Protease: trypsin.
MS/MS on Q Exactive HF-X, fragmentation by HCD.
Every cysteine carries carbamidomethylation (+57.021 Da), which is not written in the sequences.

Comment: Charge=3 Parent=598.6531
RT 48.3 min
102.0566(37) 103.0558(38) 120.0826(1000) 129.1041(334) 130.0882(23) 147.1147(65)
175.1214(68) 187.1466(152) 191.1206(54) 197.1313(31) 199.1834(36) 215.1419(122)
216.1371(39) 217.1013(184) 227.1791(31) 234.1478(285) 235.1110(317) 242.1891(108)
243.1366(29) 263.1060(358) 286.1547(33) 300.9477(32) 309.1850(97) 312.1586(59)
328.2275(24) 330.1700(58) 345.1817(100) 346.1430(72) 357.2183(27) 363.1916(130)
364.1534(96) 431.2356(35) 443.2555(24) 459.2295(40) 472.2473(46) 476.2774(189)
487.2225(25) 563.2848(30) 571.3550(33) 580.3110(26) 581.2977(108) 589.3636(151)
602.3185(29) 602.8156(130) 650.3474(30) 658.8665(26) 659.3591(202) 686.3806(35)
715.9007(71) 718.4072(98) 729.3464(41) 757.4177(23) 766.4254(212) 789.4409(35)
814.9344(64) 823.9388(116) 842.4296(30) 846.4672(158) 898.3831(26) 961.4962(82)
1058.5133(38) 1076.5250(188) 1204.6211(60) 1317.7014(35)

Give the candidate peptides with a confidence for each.
FDTILKDN[+0.9840]GAEIIESK
Match probability: 99%

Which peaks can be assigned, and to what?
ion	m/z
E immonium	102.06
F immonium	120.08
y1-H2O	129.10
y1-NH3	130.09
y1	147.11
int. TI-CO	187.15
int. TI-H2O	197.13
int. IL-CO	199.18
int. TI	215.14
y2-H2O	216.14
int. IL	227.18
y2	234.15
a2	235.11
int. LK	242.19
int. EI	243.14
b2	263.11
int. DTI-H2O	312.16
int. TIL	328.23
int. DTI	330.17
y3-H2O	345.18
b3-H2O	346.14
int. LKD	357.22
y3	363.19
b3	364.15
int. DTIL	443.26
b4-H2O	459.23
y9-H2O++	472.25
y4	476.28
y5-H2O	571.36
y5	589.36
y11++	602.82
y12-H2O++	650.35
y12++	659.36
y13++	715.90
y6	718.41
y14-H2O++	757.42
y14++	766.43
y7	789.44
y15-H2O++	814.93
y15++	823.94
y8	846.47
y9	961.50
y11	1204.62
y12	1317.70